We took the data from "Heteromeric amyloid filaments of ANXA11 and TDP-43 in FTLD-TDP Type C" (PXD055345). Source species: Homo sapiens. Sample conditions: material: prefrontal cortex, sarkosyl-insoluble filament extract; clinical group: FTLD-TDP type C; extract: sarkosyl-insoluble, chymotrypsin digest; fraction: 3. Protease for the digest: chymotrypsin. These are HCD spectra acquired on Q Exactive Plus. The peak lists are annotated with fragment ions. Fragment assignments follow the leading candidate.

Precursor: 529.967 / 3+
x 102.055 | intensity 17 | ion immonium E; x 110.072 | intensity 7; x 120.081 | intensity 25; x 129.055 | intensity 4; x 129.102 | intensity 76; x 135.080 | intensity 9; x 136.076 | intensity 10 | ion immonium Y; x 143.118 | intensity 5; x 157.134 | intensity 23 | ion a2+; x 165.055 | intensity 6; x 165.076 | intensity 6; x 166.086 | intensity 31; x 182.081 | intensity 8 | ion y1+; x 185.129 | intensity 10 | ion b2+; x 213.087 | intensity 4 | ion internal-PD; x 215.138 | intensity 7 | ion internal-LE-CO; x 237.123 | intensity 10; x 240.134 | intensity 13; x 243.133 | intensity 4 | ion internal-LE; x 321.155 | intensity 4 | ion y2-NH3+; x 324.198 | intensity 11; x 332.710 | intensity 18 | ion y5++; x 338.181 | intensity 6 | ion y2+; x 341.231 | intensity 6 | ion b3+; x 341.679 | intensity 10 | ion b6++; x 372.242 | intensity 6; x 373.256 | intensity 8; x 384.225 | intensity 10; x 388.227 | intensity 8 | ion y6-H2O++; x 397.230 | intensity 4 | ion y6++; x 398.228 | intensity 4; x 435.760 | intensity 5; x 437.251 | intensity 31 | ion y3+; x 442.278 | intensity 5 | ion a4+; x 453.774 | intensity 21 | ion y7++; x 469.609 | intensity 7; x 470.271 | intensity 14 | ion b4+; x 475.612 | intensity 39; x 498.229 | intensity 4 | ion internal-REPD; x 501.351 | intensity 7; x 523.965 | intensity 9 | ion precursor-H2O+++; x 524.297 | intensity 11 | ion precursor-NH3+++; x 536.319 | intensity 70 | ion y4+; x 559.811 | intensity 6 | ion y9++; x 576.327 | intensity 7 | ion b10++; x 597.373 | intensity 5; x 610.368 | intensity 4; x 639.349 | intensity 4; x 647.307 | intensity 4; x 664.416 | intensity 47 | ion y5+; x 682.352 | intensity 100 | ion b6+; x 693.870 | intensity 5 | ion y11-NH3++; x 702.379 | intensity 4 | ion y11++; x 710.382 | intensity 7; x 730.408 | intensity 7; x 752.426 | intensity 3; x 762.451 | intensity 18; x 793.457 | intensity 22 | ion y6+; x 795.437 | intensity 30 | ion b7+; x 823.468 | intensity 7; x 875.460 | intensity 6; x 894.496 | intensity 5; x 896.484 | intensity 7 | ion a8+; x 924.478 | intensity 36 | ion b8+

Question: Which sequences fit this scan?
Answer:
#1 ALREPDLEKVVRY	0.99